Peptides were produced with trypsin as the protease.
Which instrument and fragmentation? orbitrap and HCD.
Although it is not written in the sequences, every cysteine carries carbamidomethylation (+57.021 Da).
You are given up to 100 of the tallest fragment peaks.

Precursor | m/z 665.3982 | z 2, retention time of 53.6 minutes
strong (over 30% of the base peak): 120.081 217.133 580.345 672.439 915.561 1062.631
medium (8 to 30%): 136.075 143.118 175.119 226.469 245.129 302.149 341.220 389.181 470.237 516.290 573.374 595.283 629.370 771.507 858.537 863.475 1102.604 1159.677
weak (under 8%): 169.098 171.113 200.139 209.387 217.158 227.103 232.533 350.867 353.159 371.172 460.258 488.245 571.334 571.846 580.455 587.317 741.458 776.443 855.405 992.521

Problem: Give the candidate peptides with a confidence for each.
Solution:
- GIPFGSVVSLVVR 99%

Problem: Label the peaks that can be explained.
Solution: 120.081 = immonium F; 143.118 = a2; 171.113 = b2; 175.119 = y1; 217.133 = int. PF-CO; 245.129 = int. PF; 302.149 = int. PFG; 389.181 = int. PFGS; 571.334 = y11-H2O++; 573.374 = y5; 580.345 = y11++; 587.317 = int. PFGSVV; 672.439 = y6; 771.507 = y7; 858.537 = y8; 915.561 = y9; 1062.631 = y10; 1159.677 = y11
Likely also present: THNLEPYFESFINNLR [z=3] - 353.159 = b3; 516.290 = y4; 595.283 = b5; 629.370 = y5; 776.443 = y6; 863.475 = y7; 992.521 = y8